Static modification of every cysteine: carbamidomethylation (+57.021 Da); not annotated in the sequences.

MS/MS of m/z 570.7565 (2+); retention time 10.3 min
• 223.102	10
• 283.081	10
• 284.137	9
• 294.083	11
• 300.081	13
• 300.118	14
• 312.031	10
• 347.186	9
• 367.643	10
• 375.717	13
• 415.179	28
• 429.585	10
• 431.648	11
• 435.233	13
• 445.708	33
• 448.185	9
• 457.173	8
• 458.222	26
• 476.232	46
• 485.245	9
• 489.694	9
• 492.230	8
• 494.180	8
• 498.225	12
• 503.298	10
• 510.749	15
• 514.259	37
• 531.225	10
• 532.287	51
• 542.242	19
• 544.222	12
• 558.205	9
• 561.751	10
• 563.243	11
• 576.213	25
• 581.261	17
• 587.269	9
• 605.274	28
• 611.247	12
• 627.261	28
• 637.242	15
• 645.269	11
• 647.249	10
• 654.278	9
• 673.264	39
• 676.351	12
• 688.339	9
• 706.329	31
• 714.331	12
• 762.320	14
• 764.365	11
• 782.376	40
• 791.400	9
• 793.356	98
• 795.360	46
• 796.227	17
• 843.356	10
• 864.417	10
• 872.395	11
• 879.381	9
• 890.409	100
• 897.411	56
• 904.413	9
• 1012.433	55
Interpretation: SYPSTEEEAK
Probability: 99%
PTMs: none
Molecular formula: C48H73N11O21
Precursor mass error: +0.2 ppm
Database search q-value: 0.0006
Observed mass: 1139.498 Da
Order not shown by the fragments: S1-Y2, E8-K10
Fragment annotation:
• 223.102	10 unassigned
• 283.081	10 unassigned
• 284.137	9 unassigned
• 294.083	11 unassigned
• 300.081	13 unassigned
• 300.118	14 unassigned
• 312.031	10 unassigned
• 347.186	9 y3
• 367.643	10 unassigned
• 375.717	13 unassigned
• 415.179	28 int(PSTE)
• 429.585	10 unassigned
• 431.648	11 unassigned
• 435.233	13 unassigned
• 445.708	33 y8²⁺
• 448.185	9 unassigned
• 457.173	8 unassigned
• 458.222	26 y4-H2O
• 476.232	46 y4
• 485.245	9 unassigned
• 489.694	9 unassigned
• 492.230	8 unassigned
• 494.180	8 unassigned
• 498.225	12 unassigned
• 503.298	10 unassigned
• 510.749	15 unassigned
• 514.259	37 unassigned
• 531.225	10 unassigned
• 532.287	51 unassigned
• 542.242	19 unassigned
• 544.222	12 int(PSTEE)
• 558.205	9 unassigned
• 561.751	10 prec-H2O²⁺
• 563.243	11 unassigned
• 576.213	25 unassigned
• 581.261	17 unassigned
• 587.269	9 y5-H2O
• 605.274	28 y5
• 611.247	12 unassigned
• 627.261	28 unassigned
• 637.242	15 unassigned
• 645.269	11 unassigned
• 647.249	10 unassigned
• 654.278	9 unassigned
• 673.264	39 int(PSTEEE)
• 676.351	12 unassigned
• 688.339	9 unassigned
• 706.329	31 y6
• 714.331	12 unassigned
• 762.320	14 unassigned
• 764.365	11 unassigned
• 782.376	40 unassigned
• 791.400	9 unassigned
• 793.356	98 y7
• 795.360	46 unassigned
• 796.227	17 unassigned
• 843.356	10 unassigned
• 864.417	10 unassigned
• 872.395	11 y8-H2O
• 879.381	9 unassigned
• 890.409	100 y8
• 897.411	56 unassigned
• 904.413	9 unassigned
• 1012.433	55 unassigned
Probable co-eluting peptide: KDDSYPPYR (2+), giving y3 435.233, y4 532.287, y6 782.376, y7 897.411, y8 1012.433

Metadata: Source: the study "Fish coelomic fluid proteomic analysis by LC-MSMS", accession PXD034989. Digest: trypsin. Spectra from timsTOF Pro.